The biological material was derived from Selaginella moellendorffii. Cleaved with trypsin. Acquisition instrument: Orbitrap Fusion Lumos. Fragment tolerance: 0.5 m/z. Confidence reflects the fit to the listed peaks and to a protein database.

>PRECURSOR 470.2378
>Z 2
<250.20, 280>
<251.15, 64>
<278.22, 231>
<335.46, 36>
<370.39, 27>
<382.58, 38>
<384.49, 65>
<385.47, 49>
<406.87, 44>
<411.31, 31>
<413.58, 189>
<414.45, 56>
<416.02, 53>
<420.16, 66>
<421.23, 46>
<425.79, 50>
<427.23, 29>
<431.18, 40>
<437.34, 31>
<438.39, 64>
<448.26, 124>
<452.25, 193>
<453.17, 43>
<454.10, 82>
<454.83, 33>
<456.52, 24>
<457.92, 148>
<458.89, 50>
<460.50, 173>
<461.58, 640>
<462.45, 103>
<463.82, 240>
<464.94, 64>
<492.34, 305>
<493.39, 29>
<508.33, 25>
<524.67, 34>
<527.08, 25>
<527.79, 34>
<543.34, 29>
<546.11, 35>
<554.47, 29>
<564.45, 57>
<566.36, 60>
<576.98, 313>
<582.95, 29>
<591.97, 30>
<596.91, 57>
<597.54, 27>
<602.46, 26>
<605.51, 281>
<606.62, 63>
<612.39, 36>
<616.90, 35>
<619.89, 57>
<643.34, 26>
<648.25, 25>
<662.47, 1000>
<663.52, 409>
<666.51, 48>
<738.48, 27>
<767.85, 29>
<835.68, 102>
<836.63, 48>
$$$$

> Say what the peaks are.
y3 +W(diox)VR at 492.34, y4 +I at 605.51, y5 +G at 662.47, y6 2+ +Y at 413.58, b2 +NY at 278.22, b4 +GI at 448.26, b5 +W(diox) at 666.51, a2 at 250.20, p-H2O 2+ at 461.58, y3 isotope at 493.39, y4 isotope at 606.62, y5 isotope at 663.52

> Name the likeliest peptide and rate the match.
NYGIW(diox)VR (0.90)

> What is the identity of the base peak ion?
m/z 662.47 is y5: the last 5 residues (GIWVR), charge 1+.

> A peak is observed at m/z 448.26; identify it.
m/z 448.26 corresponds to b4, i.e. the first 4 residues (NYGI), charge 1+.

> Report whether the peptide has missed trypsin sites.
No missed cleavages.

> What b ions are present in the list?
b2, b4 and b5.